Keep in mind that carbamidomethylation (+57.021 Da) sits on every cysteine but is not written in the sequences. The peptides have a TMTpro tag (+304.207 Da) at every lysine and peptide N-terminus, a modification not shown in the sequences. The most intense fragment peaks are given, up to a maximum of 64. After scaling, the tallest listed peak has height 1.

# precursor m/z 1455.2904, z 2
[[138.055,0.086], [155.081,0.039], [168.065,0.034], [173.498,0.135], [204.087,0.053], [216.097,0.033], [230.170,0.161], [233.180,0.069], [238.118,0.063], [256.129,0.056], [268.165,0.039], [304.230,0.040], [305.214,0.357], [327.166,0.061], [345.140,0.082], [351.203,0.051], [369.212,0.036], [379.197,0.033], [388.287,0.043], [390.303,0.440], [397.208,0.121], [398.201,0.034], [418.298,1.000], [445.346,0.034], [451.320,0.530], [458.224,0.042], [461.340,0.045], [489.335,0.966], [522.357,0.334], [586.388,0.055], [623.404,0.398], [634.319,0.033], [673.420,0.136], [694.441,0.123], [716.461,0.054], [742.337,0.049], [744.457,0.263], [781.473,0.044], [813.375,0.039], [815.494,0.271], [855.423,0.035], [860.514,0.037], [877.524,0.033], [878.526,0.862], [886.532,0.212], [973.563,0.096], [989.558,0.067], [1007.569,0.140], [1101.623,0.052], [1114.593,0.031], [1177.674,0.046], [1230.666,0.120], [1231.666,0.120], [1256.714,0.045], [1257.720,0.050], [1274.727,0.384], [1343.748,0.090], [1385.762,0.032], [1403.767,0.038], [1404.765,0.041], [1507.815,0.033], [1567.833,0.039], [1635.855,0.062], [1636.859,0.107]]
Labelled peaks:
451.320 → y1 +K
522.357 → y2 +A
623.404 → y3 +T
694.441 → y4 +A
781.473 → y5 +S
878.526 → y6 +P
1007.569 → y7 +E
1177.674 → y9 +GL
1274.727 → y10 +P
1403.767 → y11 +E
418.298 → b1 +I
489.335 → b2 +A
586.388 → b3 +P
673.420 → b4 +S
744.457 → b5 +A
815.494 → b6 +A
886.532 → b7 +A
973.563 → b8 +S
1101.623 → b9 +Q
1230.666 → b10 +E
1343.748 → b11 +L
1635.855 → b13 +YE
860.514 → y6-H2O
989.558 → y7-H2O
1256.714 → y10-H2O
1385.762 → y11-H2O
390.303 → a1
461.340 → a2
716.461 → a5
155.081 → internal PG
216.097 → internal SQ
238.118 → internal APS-H2O
256.129 → internal APS
268.165 → internal PGL
327.166 → internal APSA
345.140 → internal SQE
397.208 → internal EPGL
398.201 → internal PSAAA
458.224 → internal SQEL
305.214 → tag ion
1231.666 → b10+i
1257.720 → y10-H2O+i
1404.765 → y11+i
1636.859 → b13+i
Interpretation: IAPSAAASQELYEPGLEPSATAK
Certainty: 0.99
PTMs: only the fixed ones
Mass error: -0.6 ppm
Matched intensity: 88%
Cleavages seen: 21 of 22
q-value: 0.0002
Species: Rattus norvegicus
Precursor neutral mass: 2908.566 Da
Order not shown by the fragments: G15-L16

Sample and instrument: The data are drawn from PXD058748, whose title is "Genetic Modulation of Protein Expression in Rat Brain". Species sampled: Rattus norvegicus. Experimental condition: material: whole brain. Cleavage enzyme: trypsin. Instrument and fragmentation method: Orbitrap Fusion, HCD.